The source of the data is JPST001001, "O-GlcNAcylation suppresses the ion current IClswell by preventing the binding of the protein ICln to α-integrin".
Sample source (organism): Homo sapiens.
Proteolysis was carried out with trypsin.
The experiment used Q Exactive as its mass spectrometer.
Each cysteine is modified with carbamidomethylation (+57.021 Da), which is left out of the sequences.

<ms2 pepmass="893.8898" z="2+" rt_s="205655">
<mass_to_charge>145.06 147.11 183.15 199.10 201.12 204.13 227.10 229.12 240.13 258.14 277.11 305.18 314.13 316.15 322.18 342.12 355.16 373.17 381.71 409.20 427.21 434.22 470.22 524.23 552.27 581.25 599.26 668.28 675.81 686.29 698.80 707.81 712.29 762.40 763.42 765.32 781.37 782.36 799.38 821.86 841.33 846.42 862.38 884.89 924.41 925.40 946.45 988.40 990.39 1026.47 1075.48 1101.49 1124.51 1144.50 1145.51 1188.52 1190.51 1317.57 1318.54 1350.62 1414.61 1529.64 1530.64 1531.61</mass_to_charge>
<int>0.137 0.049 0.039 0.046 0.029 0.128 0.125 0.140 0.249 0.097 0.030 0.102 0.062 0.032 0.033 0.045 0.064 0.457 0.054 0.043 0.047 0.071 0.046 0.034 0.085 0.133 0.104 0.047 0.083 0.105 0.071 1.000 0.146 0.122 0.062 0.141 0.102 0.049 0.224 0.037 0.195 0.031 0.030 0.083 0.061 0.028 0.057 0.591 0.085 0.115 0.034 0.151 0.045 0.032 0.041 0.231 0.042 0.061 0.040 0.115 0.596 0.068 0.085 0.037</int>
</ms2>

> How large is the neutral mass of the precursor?
1785.765 Da, obtained as 2 × (m/z − 1.00728).

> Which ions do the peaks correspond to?
y1 +K	147.11
y2 +G	204.13
y3 +T	305.18
y4 +E	434.22
y5 +M(ox)	581.25
y6 +M	712.29
y7 +E	841.33
y8 +F	988.40
y9 +I	1101.49
y10 +S	1188.52
y11 +E	1317.57
y12 +P	1414.61
y12^2	707.81
y13 +D	1529.64
y13^2	765.32
y14^2 +L	821.86
b2 +GS	145.06
b3 +L	258.14
b4 +D	373.17
b5 +P	470.22
b6 +E	599.26
b7 +S	686.29
b8 +I	799.38
b9 +F	946.45
b10 +E	1075.48
y8-CH4SO	924.41
y12-CH4SO	1350.62
y12-CH4SO^2	675.81
y12-H2O^2	698.80
b3-H2O	240.13
b4-H2O	355.16
b7-H2O	668.28
b8-H2O	781.37
precursor-H2O^2	884.89
int. PE-CO	199.10
int. SL	201.12
int. PE	227.10
int. LD	229.12
int. FE	277.11
int. PES	314.13
int. SLD	316.15
int. DPE	342.12
int. PESI	427.21
y13 13C	1530.64

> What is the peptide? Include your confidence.
GSLDPESIFEMM(ox)ETGK
Estimated confidence: high
Other possibilities: GSLDPESIFEM(ox)METGK (very low)

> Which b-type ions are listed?
b2, b3, b4, b5, b6, b7, b8, b9 and b10.

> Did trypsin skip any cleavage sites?
Count: 0.